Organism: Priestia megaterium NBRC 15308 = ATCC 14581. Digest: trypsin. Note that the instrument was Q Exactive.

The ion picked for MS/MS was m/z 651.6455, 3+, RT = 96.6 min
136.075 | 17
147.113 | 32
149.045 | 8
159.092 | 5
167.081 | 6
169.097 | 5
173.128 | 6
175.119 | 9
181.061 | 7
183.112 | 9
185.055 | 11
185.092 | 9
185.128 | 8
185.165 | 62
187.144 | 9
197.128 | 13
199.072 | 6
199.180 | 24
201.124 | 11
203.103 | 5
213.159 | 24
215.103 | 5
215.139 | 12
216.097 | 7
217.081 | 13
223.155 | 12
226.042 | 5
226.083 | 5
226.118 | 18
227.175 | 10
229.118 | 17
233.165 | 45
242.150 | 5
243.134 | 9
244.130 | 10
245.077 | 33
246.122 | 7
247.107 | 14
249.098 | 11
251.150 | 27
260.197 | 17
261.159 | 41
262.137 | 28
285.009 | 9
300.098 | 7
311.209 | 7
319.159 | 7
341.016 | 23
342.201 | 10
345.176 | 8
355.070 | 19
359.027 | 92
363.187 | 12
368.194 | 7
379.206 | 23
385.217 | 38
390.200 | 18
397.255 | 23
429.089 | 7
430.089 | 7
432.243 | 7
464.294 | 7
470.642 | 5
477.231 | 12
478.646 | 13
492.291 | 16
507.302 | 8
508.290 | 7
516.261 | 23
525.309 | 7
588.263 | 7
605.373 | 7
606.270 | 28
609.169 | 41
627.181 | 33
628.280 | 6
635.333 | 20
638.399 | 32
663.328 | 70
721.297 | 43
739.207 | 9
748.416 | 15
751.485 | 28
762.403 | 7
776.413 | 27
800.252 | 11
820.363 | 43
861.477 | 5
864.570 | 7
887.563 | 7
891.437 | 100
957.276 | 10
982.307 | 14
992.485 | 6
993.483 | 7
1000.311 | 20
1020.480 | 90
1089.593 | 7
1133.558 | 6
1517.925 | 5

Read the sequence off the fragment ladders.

Since the precursor at m/z 651.6455 has charge 3+, its neutral mass is 1951.915 Da.

y ladder as read from the C-terminus, with water plus a proton (19.018) as the base:
y1 147.113: +128.095 = K
y2 262.137: +115.024 = D
y3 363.187: +101.050 = T
y4 477.231: +114.044 = N
y5 606.270: +129.039 = E
y6 721.297: +115.027 = D
y7 820.363: +99.066 = V
Between the last y ion and the whole peptide (MH+): 1132.56 = residues not identified by this step

Take a proton (1.007) as the start and read the b series from the N-terminus:
b ion 385.217: +384.210 = residues not identified by this step
b ion 516.261: +131.044 = M
b ion 663.328: +147.067 = F
b ion 776.413: +113.085 = L/I
b ion 891.437: +115.024 = D
b ion 1020.480: +129.043 = E
b ion 1133.558: +113.078 = L/I

So far the sequence reads [384.210 Da]MFLDELVDENTDK, with masses in place of the unread parts. Each L may be isoleucine.

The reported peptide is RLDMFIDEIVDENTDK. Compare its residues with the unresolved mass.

384.210 = RLD (calculated 384.212)
Calculated mass 1951.920 Da; observed 1951.915 Da.

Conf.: very high
Explained peaks: b7 (891.44), b8 (1020.48), b5 (663.33), y6 (721.30), y7 (820.36), b3 (385.22), y1 (147.11), y5 (606.27), y2 (262.14), b6 (776.41), b4 (516.26), a5 (635.33), a6 (748.42), y3 (363.19), y4 (477.23), int EIV (342.20), y2-H2O (244.13), y3-H2O (345.18), y5-H2O (588.26), a8 13C (993.48), b3-NH3 (368.19), a8 (992.49), b9 (1133.56)